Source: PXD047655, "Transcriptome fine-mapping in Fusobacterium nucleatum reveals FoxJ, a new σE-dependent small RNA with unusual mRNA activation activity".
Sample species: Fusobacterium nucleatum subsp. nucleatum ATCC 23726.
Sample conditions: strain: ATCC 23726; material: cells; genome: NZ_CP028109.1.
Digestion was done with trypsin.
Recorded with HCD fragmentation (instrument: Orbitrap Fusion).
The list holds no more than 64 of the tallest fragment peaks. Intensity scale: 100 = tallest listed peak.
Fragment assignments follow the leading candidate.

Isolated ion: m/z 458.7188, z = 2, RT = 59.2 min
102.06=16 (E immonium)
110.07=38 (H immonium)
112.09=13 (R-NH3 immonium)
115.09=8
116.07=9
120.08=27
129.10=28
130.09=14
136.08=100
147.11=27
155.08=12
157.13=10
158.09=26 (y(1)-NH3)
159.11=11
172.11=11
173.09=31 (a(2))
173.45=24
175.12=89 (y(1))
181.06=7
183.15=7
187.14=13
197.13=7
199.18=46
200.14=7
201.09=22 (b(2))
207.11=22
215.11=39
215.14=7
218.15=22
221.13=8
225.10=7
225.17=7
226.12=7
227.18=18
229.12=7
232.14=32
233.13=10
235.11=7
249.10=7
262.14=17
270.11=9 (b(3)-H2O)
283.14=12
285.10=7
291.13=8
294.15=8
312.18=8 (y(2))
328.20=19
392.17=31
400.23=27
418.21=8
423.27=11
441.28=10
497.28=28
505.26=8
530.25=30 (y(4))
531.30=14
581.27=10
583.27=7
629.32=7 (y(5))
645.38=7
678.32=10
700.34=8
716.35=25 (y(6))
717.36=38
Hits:
1) AESVSMHR (confidence 98%)
Modified residues: none; Formula: C36H61N13O13S; Calculated mass: 915.4233 Da; Error: -0.2 ppm; Cleavages seen: 5 of 7; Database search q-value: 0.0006; From protein: Acetate kinase (ackA, Q8RED7); Species: Fusobacterium nucleatum; Neutral mass: 915.423 Da; Cleavage: one end was not made by the enzyme; Order not fixed by the main ion series: A1-E2, S5-M6